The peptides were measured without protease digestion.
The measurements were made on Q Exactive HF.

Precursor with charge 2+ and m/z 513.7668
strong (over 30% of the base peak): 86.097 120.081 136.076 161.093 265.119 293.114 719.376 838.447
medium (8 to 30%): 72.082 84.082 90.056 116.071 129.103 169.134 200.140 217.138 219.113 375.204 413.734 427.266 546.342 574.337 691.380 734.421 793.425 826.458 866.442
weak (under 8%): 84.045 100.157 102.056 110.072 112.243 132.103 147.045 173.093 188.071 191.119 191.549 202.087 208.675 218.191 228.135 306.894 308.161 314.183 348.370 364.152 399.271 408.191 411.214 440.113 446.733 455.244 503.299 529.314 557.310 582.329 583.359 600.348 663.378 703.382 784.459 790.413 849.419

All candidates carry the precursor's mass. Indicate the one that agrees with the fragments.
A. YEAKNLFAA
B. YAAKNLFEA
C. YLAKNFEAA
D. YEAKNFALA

A fits best.

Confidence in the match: confident, 99%
Fragment assignments:
imm(Y): 136.076
imm(F): 120.081
a2: 265.119
y2: 161.093
imm(L/I): 86.097
a7: 838.447
b2: 293.114
b6: 719.376
y7: 734.421
y1: 90.056
imm(K-NH3): 84.082
b7: 866.442
int. FA: 219.113
int. AK: 200.140
int. NLF: 375.204
int. AKNL: 427.266
a6: 691.380
int. NL: 228.135
imm(E): 102.056
y6: 663.378
b7-NH3: 849.419
b3: 364.152
int. AKN: 314.183
int. KNLF: 503.299
y3: 308.161
imm(E-H2O): 84.045
int. FA-CO: 191.119